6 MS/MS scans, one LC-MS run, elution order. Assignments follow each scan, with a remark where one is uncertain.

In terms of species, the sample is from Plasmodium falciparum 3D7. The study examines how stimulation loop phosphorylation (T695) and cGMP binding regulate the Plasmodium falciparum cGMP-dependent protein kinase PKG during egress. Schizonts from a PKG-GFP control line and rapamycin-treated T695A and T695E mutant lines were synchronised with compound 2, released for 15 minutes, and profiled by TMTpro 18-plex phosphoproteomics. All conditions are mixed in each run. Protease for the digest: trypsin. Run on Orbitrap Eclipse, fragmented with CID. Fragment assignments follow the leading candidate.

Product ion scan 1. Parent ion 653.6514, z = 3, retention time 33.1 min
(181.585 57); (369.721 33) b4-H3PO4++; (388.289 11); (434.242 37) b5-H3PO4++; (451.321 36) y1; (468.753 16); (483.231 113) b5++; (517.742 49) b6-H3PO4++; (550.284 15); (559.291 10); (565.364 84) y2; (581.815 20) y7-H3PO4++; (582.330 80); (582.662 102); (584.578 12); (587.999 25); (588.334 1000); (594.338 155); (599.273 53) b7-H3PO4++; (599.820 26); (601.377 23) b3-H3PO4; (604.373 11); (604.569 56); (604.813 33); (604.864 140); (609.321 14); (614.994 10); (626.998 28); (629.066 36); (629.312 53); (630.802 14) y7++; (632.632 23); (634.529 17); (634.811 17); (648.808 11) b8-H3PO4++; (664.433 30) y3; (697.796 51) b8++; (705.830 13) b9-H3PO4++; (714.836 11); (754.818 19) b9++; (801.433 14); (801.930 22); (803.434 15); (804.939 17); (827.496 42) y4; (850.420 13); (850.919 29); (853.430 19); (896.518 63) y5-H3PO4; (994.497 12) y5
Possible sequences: {"[+304.2071]-ARS[+79.9663]HES[+79.9663]YVNK[+304.2071]": "almost certain, 99%"}
Theoretical neutral mass: 1957.9309 Da

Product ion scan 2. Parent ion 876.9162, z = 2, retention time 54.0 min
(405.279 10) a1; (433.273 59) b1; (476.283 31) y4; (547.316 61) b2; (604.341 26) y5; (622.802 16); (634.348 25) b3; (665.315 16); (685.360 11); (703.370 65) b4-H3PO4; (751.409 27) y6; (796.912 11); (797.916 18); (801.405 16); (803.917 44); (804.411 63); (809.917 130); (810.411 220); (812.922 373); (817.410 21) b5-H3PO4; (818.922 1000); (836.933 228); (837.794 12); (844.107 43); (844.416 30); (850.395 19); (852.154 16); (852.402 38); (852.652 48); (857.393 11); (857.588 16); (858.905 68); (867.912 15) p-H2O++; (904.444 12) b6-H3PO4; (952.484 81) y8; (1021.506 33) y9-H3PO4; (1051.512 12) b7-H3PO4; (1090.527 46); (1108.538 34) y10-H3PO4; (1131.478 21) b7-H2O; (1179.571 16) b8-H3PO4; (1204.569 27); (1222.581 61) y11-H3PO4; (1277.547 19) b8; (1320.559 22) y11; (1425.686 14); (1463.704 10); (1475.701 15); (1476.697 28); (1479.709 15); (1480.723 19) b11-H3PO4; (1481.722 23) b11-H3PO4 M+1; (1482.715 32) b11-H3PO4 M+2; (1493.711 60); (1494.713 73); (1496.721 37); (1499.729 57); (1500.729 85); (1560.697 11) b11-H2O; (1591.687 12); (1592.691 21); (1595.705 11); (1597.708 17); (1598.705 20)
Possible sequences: {"[+304.2071]-QNSS[+79.9663]NSFQTLSR": "almost certain, 98%"}
Theoretical neutral mass: 1751.8164 Da

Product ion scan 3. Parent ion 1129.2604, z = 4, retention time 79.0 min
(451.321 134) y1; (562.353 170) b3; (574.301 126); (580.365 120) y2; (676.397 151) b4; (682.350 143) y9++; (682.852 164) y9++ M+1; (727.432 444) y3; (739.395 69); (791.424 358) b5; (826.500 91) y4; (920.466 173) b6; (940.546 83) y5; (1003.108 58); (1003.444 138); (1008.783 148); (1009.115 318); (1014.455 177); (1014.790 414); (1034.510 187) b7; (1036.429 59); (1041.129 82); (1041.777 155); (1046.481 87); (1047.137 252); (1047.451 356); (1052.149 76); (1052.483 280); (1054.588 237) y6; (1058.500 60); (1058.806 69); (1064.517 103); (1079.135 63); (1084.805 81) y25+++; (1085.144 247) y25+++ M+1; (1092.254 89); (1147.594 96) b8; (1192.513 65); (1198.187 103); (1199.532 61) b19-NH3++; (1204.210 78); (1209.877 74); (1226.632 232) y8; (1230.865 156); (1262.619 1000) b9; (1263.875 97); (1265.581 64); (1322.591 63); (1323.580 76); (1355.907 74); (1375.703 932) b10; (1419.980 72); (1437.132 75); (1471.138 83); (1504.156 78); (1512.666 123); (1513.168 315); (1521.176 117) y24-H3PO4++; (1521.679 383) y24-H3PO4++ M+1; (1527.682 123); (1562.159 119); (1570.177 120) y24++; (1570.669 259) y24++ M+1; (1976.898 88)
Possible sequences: {"[+304.2071]-GSINDENLDIPNNC[+57.0215]DTSHNNNNNS[+79.9663]IHGDNNVFEK[+304.2071]": "about even, 55%", "[+304.2071]-GSINDENLDIPNNC[+57.0215]DTS[+79.9663]HNNNNNSIHGDNNVFEK[+304.2071]": "less likely, 30%", "[+304.2071]-GSINDENLDIPNNC[+57.0215]DT[+79.9663]SHNNNNNSIHGDNNVFEK[+304.2071]": "less likely, 15%"}

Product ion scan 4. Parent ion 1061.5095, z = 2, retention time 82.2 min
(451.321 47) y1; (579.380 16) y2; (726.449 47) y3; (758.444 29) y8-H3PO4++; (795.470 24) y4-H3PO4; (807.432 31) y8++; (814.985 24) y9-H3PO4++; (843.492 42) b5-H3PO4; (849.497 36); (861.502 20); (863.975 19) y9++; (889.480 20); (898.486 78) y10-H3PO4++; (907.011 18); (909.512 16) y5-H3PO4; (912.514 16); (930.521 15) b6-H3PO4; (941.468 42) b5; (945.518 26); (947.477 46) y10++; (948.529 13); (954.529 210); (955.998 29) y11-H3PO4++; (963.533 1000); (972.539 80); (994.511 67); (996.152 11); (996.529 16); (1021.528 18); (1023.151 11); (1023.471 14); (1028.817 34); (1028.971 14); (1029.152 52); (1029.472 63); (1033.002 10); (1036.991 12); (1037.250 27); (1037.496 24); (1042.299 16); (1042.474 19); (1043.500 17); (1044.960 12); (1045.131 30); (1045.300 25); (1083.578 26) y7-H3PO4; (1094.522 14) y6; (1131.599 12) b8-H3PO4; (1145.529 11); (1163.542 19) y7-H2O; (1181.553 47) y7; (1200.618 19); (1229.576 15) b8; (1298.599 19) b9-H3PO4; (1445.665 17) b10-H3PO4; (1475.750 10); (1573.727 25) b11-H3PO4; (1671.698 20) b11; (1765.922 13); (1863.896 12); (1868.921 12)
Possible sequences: {"[+42.0106]-ADS[+79.9663]IK[+304.2071]SSNS[+79.9663]FQK[+304.2071]": "almost certain, 99%"}
Theoretical neutral mass: 2121.0042 Da

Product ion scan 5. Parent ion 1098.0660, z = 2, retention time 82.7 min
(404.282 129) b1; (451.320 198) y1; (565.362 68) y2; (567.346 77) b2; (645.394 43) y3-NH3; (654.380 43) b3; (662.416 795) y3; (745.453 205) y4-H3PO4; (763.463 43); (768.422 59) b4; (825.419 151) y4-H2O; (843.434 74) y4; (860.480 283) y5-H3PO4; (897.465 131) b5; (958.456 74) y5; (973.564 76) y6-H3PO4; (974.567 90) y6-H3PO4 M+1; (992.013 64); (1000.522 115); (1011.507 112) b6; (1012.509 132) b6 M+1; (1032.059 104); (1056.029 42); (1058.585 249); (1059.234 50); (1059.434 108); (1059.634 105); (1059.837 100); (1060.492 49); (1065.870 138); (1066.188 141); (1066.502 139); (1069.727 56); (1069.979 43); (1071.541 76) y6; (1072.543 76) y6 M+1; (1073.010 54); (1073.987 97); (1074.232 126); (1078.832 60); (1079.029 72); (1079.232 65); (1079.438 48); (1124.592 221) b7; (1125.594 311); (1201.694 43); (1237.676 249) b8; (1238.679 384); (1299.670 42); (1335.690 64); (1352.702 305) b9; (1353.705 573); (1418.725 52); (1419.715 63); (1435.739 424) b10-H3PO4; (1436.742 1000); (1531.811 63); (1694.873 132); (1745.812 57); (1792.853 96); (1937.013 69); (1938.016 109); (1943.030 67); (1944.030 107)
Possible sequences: {"[+304.2071]-VYSNENIIDT[+79.9663]PNK[+304.2071]": "almost certain, 99%"}
Theoretical neutral mass: 2194.1168 Da

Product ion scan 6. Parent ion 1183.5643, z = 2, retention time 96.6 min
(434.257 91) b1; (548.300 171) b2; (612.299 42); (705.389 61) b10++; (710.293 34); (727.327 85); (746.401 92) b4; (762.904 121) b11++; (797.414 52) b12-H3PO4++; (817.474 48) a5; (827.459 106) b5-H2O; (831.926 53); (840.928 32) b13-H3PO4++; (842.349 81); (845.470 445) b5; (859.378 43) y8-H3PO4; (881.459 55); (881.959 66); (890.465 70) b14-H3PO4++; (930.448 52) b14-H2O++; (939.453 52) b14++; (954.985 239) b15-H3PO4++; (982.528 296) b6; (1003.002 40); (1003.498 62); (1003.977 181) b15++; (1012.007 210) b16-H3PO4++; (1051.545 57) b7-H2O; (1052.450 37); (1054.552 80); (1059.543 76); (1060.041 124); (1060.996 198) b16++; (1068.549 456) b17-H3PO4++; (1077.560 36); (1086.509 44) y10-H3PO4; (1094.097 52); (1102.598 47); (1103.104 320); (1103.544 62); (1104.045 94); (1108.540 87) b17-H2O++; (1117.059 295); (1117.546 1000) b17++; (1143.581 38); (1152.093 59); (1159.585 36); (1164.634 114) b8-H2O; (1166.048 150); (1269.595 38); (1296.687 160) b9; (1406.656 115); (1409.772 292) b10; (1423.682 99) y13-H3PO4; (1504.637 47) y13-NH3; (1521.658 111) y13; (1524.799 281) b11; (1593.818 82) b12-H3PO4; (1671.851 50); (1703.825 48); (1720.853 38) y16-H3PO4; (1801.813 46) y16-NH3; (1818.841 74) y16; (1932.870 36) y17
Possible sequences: {"[+304.2071]-ENPTVHSLNIDS[+79.9663]SVENLN": "highly likely, 85%", "[+304.2071]-ENPTVHSLNIDSS[+79.9663]VENLN": "less likely, 10%"}
Theoretical neutral mass: 2365.1123 Da